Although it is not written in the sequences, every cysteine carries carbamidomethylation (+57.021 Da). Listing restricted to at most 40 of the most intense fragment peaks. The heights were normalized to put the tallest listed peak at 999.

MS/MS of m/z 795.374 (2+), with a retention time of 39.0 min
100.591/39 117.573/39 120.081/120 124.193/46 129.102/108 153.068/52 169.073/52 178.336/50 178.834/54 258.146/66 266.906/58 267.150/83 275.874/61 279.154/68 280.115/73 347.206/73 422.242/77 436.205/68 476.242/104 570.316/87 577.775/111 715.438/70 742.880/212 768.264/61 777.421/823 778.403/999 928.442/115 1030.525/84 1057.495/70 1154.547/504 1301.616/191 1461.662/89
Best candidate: KCFPESYTTEATR
Probability: 0.99
Modifications: only the fixed ones; Elemental formula: C68H104N18O24S; Monoisotopic mass: 1588.7192 Da; Matched intensity: 31%; Neutral mass: 1588.733 Da; Residues the ladder does not order: S6-T9, A11-R13
Matched peaks:
100.591/39 [none] 117.573/39 [none] 120.081/120 [immonium F] 124.193/46 [none] 129.102/108 [none] 153.068/52 [none] 169.073/52 [none] 178.336/50 [none] 178.834/54 [none] 258.146/66 [none] 266.906/58 [none] 267.150/83 [none] 275.874/61 [none] 279.154/68 [none] 280.115/73 [none] 347.206/73 [y3] 422.242/77 [none] 436.205/68 [b3] 476.242/104 [y4] 570.316/87 [none] 577.775/111 [y10²⁺] 715.438/70 [none] 742.880/212 [none] 768.264/61 [none] 777.421/823 [none] 778.403/999 [none] 928.442/115 [y8] 1030.525/84 [none] 1057.495/70 [y9] 1154.547/504 [y10] 1301.616/191 [y11] 1461.662/89 [y12]

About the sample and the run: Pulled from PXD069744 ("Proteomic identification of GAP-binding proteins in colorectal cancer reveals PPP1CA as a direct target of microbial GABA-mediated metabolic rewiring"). The sample originates from Homo sapiens. Conditions of this sample: strain: RKO; material: cell lysate; health: colorectal cancer; treatment: vehicle (DMSO). Proteolysis was carried out with trypsin. Instrument: Orbitrap Fusion Lumos (fragmentation by HCD).